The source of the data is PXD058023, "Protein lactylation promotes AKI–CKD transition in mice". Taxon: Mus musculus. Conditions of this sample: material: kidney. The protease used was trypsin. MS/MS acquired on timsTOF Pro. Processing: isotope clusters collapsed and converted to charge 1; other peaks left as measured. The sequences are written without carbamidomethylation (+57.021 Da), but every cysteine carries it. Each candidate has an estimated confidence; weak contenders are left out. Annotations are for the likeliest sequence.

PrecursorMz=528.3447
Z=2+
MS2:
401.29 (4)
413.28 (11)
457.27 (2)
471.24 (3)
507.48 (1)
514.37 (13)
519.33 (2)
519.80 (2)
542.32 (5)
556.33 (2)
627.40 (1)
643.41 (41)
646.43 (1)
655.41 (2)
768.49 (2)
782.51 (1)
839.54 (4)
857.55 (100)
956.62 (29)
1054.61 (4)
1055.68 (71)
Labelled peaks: 401.29 = y3; 514.37 = y4; 643.41 = y5; 857.55 = y6; 956.62 = y7; 413.28 = b3; 542.32 = b4; 655.41 = b5; 768.49 = b6; 839.54 = y6-H2O; 627.40 = a5; 1055.68 = p; 457.27 = internal-K(hib)EI; 556.33 = internal-VK(hib)EI
Peptide call: VVK(hib)EILIR, very likely, 90%
PTMs: hydroxyisobutyrylation on K3; Chemical formula: C49H90N12O13; Mass error: -0.2 ppm; Intensity explained: 95%; Cleavages seen: 6 of 7; Taxon: Mus musculus; Precursor neutral mass: 1054.675 Da; Order taken from the database: I7-R8